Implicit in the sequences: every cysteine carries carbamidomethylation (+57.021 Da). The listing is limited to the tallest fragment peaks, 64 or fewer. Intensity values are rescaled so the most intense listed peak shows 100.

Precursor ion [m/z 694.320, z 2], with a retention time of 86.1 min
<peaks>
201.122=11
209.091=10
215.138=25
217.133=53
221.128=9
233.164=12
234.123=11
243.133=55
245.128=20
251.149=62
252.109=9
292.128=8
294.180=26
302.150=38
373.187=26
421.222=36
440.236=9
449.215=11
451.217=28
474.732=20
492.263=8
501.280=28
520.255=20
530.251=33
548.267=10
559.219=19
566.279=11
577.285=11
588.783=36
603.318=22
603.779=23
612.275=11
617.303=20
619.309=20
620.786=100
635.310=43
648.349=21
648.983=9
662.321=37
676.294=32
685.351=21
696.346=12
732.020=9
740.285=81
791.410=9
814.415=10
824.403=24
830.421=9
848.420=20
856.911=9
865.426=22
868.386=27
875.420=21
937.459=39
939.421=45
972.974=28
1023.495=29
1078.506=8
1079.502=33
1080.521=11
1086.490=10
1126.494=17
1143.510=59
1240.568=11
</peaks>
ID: FPGFAKPGM[+15.9949]EQY
Estimated confidence: 80%
Next best: FPGFAKP[+15.9949]GMEQY (confidence 15%)
Precursor neutral mass: 1386.625 Da
Assigned peaks, assuming the first:
y6	740.285
y7	868.386
y8	939.421
y9	1086.490
y10	1143.510
y11	1240.568
y11²⁺	620.786
b2	245.128
b3	302.150
b4	449.215
b5	520.255
b6	648.349
b10	1078.506
b11²⁺	603.779
y2-H2O	292.128
y6-CH4SO	676.294
y8-CH4SO	875.420
y10-NH3	1126.494
y11-CH4SO²⁺	588.783
y11-NH3²⁺	612.275
a2	217.133
a4	421.222
a5	492.263
p-CH4SO²⁺	662.321
internal PGFA	373.187
internal PGFAK	501.280
internal PGM[+15.9949]EQ	559.219

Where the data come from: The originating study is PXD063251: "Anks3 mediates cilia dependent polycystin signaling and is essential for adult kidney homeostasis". organism=Mus musculus. Protease for the digest: trypsin. The peptides were measured on Q Exactive Plus.